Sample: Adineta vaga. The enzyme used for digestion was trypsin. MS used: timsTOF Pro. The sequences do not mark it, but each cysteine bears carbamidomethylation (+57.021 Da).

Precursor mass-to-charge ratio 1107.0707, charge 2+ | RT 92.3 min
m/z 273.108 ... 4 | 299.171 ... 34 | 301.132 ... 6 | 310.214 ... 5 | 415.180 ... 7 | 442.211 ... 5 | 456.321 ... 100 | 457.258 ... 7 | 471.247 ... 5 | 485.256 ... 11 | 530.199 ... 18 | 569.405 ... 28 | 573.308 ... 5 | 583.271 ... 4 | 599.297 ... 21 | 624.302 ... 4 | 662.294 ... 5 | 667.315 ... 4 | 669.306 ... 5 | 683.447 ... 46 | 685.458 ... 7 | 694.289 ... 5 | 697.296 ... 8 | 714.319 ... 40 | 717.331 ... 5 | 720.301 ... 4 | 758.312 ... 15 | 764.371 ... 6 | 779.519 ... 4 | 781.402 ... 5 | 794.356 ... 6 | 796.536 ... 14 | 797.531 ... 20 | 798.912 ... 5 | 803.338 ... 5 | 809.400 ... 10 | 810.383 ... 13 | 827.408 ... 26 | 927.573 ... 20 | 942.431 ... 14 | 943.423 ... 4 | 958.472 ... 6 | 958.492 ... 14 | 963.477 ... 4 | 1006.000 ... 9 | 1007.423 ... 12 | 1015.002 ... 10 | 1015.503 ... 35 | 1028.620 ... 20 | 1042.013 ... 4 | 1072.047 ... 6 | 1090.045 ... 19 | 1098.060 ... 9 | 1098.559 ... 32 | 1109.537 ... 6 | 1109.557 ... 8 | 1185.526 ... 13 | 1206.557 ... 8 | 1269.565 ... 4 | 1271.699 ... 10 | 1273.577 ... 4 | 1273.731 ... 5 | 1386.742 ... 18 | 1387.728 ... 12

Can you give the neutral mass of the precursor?
By the relation M = (m/z − 1.00728) × 2, M is 2212.127 Da.

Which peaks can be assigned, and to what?
456.321 y4
569.405 y5
683.447 y6
796.536 y7
927.573 y8
1028.620 y9
1271.699 y11
1386.742 y12
1015.002 y17++
299.171 b3
485.256 b4
599.297 b5
714.319 b6
827.408 b7
942.431 b8
1185.526 b10
798.912 y14-H2O++
1006.000 y17-H2O++
697.296 b6-NH3
809.400 b7-H2O
810.383 b7-NH3
457.258 a4
1098.060 parent-H2O++
1098.559 parent-NH3++
301.132 internal-NW
310.214 internal-LPV
530.199 internal-NWND

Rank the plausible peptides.
  AINWNDIDNETMLNLPVLK - 99%

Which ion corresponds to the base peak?
The signal at m/z 456.321 is annotated y4: the last 4 residues (PVLK), charge 1+.

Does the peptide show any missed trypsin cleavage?
No missed sites.